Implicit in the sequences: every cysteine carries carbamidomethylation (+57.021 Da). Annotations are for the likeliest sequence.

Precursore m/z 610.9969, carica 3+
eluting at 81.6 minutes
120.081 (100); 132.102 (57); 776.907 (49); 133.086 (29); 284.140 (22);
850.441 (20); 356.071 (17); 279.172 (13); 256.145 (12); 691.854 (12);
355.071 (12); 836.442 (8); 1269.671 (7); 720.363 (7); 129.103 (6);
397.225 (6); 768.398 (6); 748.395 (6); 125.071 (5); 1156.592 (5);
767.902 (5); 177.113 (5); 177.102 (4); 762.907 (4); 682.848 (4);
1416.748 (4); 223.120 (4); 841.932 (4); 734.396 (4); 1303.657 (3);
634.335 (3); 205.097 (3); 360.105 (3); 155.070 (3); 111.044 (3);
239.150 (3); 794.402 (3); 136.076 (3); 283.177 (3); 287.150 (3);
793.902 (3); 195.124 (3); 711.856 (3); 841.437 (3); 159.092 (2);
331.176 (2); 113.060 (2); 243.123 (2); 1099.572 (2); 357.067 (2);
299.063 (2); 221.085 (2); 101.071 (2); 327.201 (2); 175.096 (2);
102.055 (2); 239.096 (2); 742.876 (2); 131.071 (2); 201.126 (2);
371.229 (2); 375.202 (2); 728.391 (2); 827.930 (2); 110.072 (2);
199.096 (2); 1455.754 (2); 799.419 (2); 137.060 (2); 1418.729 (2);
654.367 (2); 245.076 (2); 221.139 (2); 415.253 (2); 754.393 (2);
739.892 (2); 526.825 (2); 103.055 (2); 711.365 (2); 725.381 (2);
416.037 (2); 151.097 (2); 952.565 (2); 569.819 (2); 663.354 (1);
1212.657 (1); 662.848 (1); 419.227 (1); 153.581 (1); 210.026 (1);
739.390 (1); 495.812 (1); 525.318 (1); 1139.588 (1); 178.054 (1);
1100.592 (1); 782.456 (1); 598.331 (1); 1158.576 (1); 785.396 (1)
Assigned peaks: {"132.10": "y_1 +L", "279.17": "y_2 +F", "284.14": "b_2 +PW", "397.23": "b_3 +L", "525.32": "b_4 +K", "654.37": "b_5 +E", "782.46": "b_6 +K", "569.82": "b_9++ +LQD", "634.34": "b_10++ +E", "691.85": "b_11++ +D", "748.40": "b_12++ +L", "776.91": "b_13++ +G", "850.44": "b_14++ +F", "1416.75": "y_12-H2O", "682.85": "b_11-H2O++", "739.39": "b_12-H2O++", "767.90": "b_13-H2O++", "768.40": "b_13-NH3++", "841.44": "b_14-H2O++", "841.93": "b_14-NH3++", "256.15": "a_2", "177.10": "int(GF-CO)", "205.10": "int(GF)", "245.08": "int(DE)", "360.11": "int(DED)", "371.23": "int(LKE)", "101.07": "imm. Q", "102.06": "imm. E", "120.08": "imm. F", "159.09": "imm. W", "739.89": "b_12-H2O++ isotope"}
What it could be: {"PWLKEKLQDEDLGFL": "99%"}
Modified residues: none | Calculated mass: 1829.9564 Da | Intensity explained: 61% | Backbone bonds with an ion: 11 of 14 | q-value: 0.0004 | Protein match: Complement factor B (CFB, P00751) | Residues: 750-764

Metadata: Sample: Homo sapiens. Human ileum-derived organoids with doxycycline-inducible NEUROG3 were differentiated into enteroendocrine cells to study prohormone processing. CRISPR-Cas9 knockouts of hormone-processing proteases (PCSK1, PCSK2, PCSK1/PCSK2, CPE, CPB1 and others) were compared with parental and wild-type sibling clones by peptidomics of intracellular lysates and stimulated secretomes, in technical triplicates. Recorded for this sample: genotype: wild type. There was no protease digestion in this experiment. Data were collected on Orbitrap Exploris 480.